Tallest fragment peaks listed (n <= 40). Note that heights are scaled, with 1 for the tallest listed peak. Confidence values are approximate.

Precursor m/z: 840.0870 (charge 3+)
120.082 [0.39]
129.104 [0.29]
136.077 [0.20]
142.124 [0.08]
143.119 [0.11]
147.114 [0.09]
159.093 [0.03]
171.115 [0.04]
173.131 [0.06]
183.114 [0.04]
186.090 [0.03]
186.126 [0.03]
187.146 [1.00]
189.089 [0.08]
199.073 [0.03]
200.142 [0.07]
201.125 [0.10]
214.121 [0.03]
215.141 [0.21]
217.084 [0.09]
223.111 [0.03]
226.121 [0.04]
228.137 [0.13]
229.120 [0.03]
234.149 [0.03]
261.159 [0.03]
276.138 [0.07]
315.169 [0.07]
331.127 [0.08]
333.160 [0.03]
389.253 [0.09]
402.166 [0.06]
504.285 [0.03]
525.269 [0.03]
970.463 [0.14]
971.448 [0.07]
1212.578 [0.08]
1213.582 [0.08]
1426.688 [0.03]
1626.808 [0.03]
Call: unknown
Neutral mass: 2517.239 Da

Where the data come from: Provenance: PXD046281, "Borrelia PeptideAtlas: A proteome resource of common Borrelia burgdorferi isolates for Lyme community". Sample species: Borreliella burgdorferi. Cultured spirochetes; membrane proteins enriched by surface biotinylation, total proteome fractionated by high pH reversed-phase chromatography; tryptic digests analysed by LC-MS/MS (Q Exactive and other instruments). The sample: strain: B31; time: stationary phase; method: Q Exactive.